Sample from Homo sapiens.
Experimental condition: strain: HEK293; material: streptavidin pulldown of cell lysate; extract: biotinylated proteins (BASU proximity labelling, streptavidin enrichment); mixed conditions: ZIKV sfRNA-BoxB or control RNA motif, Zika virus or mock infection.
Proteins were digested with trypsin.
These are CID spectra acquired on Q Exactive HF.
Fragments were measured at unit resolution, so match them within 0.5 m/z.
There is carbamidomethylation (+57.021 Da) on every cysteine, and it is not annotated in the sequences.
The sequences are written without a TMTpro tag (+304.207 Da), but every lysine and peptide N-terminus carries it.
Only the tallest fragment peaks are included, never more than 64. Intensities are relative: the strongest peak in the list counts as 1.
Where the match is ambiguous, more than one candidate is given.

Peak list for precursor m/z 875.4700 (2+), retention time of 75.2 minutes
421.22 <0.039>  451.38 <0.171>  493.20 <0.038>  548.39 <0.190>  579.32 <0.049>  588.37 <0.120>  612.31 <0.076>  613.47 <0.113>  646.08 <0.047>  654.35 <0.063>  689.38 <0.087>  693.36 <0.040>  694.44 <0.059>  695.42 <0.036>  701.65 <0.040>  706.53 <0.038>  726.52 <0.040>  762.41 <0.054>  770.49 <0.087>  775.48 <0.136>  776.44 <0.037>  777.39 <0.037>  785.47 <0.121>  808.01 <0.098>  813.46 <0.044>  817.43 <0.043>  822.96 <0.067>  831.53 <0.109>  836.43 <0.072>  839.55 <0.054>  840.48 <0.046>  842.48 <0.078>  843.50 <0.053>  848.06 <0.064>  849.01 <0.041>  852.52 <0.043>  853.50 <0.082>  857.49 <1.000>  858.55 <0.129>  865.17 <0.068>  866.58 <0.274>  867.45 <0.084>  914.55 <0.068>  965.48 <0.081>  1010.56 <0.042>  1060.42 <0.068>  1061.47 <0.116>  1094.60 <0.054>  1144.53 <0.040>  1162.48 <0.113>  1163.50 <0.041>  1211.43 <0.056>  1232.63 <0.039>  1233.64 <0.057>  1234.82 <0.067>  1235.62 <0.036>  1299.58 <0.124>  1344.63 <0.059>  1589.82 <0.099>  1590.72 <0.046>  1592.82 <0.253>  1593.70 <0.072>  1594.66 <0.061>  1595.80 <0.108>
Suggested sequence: TSYEEFTHK
ID confidence: high
Lower-ranked matches: none in contention
Modifications: only the fixed ones
Formula: C67[13C]14H122N14[15N]4O24
Calculated mass: 1748.9230 Da
Precursor mass error: +1.4 ppm
Cleavages seen: 8 of 8
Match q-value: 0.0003
Source protein: Pre-mRNA-processing-splicing factor 8 (PRPF8, Q6P2Q9)
Order taken from the database: none
Assignments:
| m/z | ion |
|---|---|
| 451.38 | y1 |
| 493.20 | b2 |
| 588.37 | y2 |
| 689.38 | y3 |
| 785.47 | b4 |
| 836.43 | y4 |
| 866.58 | p-H2O²⁺ |
| 914.55 | b5 |
| 965.48 | y5 |
| 1061.47 | b6 |
| 1094.60 | y6 |
| 1144.53 | b7-H2O |
| 1162.48 | b7 |
| 1163.50 | b7 M+1 |
| 1299.58 | b8 |
| 1344.63 | y8 |